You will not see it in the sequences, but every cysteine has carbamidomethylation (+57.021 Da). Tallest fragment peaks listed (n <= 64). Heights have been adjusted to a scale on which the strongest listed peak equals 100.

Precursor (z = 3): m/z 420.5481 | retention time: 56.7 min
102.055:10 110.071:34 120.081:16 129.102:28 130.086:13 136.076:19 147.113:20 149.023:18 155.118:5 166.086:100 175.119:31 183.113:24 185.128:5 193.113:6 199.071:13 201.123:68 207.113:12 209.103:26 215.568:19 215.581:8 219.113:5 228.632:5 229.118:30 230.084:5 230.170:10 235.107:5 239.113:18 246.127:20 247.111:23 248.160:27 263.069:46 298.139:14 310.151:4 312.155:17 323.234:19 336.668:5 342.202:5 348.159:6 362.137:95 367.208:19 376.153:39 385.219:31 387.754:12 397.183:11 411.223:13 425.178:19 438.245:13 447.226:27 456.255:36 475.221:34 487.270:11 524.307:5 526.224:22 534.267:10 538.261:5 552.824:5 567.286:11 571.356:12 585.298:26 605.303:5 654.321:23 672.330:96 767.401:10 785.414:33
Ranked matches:
* VM[+15.9949]DLLSEAHTK 99%
Mods: oxidation on M2
Elemental formula: C53H90N14O19S
Calculated mass: 1258.6227 Da
Mass error: -0.2 ppm
Explained intensity: 69%
Cleavages seen: 9 of 10
Stretches of unproven order: V1-M2
Explained peaks: y6 at 672.330, b3 at 362.137, internal LS at 201.123, internal M[+15.9949]D at 263.069, internal M[+15.9949]DL at 376.153, y4 at 456.255, b4 at 475.221, immonium H at 110.071, y7 at 785.414, y3 at 385.219, internal DL at 229.118, y1-H2O at 129.102, y2 at 248.160, a4 at 447.226, y5 at 585.298, internal AH at 209.103, b2-CH4SO at 183.113, b2 at 247.111, y6-H2O at 654.321, y1 at 147.113, y3-H2O at 367.208, internal SEAH at 425.178, internal HT at 239.113, b3-CH4SO at 298.139, y4-H2O at 438.245, b4-CH4SO at 411.223, y1-NH3 at 130.086, y5-H2O at 567.286, y7-H2O at 767.401, immonium E at 102.055, y3++ at 193.113, b5-CH4SO at 524.307, internal DLL at 342.202, y6++ at 336.668, a2 at 219.113, y4++ at 228.632, internal AHT at 310.151

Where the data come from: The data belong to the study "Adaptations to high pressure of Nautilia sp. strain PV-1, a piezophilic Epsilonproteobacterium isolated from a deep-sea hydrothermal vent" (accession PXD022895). Material from Nautilia sp. PV-1 was analysed. Sample conditions: strain: PV-1; material: cells; genome: NZ_CP026530. Digestion protease: trypsin. Run on Q Exactive HF.